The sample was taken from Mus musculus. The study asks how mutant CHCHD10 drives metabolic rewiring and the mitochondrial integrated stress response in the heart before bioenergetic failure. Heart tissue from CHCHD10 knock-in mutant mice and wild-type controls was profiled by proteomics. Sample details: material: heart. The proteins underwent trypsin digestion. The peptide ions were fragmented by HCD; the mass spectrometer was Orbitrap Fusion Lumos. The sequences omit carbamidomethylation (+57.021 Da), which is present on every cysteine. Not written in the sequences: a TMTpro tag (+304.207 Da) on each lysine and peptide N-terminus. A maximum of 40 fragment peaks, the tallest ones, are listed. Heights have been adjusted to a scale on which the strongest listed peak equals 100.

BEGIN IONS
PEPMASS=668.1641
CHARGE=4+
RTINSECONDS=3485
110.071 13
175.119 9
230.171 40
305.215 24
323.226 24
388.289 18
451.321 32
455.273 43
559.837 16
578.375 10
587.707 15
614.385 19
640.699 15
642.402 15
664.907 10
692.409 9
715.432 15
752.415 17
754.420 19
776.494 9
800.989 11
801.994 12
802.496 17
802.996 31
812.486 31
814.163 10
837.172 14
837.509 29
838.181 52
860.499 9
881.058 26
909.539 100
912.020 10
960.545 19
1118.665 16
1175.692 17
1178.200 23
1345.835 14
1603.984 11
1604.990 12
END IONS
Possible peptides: {"TFRPAIQPLKPPTYK": "99%"}
Modified residues: only the fixed ones | Theoretical neutral mass: 2668.6250 Da | Mass error: +0.9 ppm | Explained intensity: 45% | Backbone bonds with an ion: 7 of 14 | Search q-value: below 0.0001 | Source protein: Small ribosomal subunit protein mS22 (Mrps22, Q9CXW2) | Residues: 89-103 | Protein's organism: Mus musculus | Measured neutral mass: 2668.627 Da
Ions assigned:
* 305.22 = whole tag
* 451.32 = y1
* 455.27 = y5^2+
* 559.84 = b7^2+
* 587.71 = b10^3+
* 614.39 = y2
* 664.91 = b9^2+
* 692.41 = b3-17
* 715.43 = y3
* 776.49 = y8^2+
* 812.49 = y4
* 860.50 = b5-17
* 881.06 = b10^2+
* 909.54 = y5
* 1118.67 = b7